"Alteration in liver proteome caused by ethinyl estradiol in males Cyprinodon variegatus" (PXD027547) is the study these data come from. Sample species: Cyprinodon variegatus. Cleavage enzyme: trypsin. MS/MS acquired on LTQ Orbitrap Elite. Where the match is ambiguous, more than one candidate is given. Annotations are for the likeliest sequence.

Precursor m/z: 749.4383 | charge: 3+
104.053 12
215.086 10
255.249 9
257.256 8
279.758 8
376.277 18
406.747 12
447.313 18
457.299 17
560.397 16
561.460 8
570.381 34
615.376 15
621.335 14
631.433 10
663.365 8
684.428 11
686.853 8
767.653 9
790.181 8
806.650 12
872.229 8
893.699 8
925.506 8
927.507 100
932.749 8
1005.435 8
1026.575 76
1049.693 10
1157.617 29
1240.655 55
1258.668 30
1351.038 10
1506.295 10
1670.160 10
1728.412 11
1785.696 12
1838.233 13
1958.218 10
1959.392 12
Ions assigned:
immonium M	104.05
y1	376.28
y2	447.31
b2	457.30
y3	560.40
b3	570.38
y4	631.43
b4	684.43
b6	927.51
b7	1026.58
b8	1157.62
b9-H2O	1240.66
b9	1258.67
Interpretation: [+229.1629]-NLINQDVMTMLLALAK[+229.1629], very strong, 99%
Formula: C94[13C]8H178N22[15N]2O27S2 | Bonds covered: 11 of 15 | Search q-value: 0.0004 | Protein: Glucose-6-phosphate isomerase (A0A3Q2G2P3) | Species: Cyprinodon variegatus | Measured neutral mass: 2245.293 Da | Residues the ladder does not order: N1-L2, Q5-D6, M10-L12